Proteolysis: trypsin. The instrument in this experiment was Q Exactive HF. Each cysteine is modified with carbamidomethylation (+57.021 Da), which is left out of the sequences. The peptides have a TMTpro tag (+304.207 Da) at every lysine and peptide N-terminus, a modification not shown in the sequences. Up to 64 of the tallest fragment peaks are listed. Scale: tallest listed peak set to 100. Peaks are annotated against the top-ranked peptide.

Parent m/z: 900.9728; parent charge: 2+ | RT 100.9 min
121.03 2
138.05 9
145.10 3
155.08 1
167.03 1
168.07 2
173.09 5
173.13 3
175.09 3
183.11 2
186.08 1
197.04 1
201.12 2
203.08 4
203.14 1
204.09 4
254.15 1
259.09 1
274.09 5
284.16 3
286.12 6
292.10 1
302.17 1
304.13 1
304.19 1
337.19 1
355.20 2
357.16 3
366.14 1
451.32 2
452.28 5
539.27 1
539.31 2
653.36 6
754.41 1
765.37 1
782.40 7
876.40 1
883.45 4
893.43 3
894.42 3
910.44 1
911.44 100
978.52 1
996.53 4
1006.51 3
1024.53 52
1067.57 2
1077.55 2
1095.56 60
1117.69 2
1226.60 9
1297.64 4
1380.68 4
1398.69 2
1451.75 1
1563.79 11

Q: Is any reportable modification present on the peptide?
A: No, there is none to report.

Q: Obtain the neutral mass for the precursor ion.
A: 1799.931 Da, found by subtracting 1.00728 from the m/z and multiplying the difference by 2.

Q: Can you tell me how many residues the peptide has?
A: 14 residues.

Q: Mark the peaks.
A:
m/z 203.14: y2
m/z 304.19: y3
m/z 452.28: b1
m/z 539.31: b2
m/z 653.36: b3
m/z 782.40: b4
m/z 911.44: b5
m/z 1024.53: b6
m/z 1095.56: b7
m/z 1226.60: b8
m/z 1297.64: b9
m/z 1398.69: b10
m/z 765.37: b4-NH3
m/z 893.43: b5-H2O
m/z 894.42: b5-NH3
m/z 1006.51: b6-H2O
m/z 1077.55: b7-H2O
m/z 1380.68: b10-H2O
m/z 754.41: a4
m/z 883.45: a5
m/z 996.53: a6
m/z 1067.57: a7
m/z 145.10: internal-AT-CO
m/z 155.08: internal-AT-H2O
m/z 173.09: internal-AT
m/z 173.13: internal-TV-CO
m/z 175.09: internal-AM-CO
m/z 183.11: internal-TV-H2O
m/z 201.12: internal-TV
m/z 203.08: internal-AM
m/z 259.09: internal-EE
m/z 284.16: internal-TVT-H2O
m/z 286.12: internal-MAT-H2O
m/z 302.17: internal-TVT
m/z 304.13: internal-MAT

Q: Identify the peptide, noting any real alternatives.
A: FSNEEIAMATVTAL
Probability: 99%
Lower-ranked matches: n/a

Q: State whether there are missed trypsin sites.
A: None present.

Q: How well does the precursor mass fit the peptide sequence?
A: Calculation gives m/z 900.9723, hence an error of +0.6 ppm.

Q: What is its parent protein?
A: Fructose-bisphosphate aldolase A (Aldoa, P05065), residues 244 to 257 (other genes whose proteins hold it: 1).

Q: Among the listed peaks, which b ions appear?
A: b1, b2, b3, b4, b5, b6, b7, b8, b9 and b10.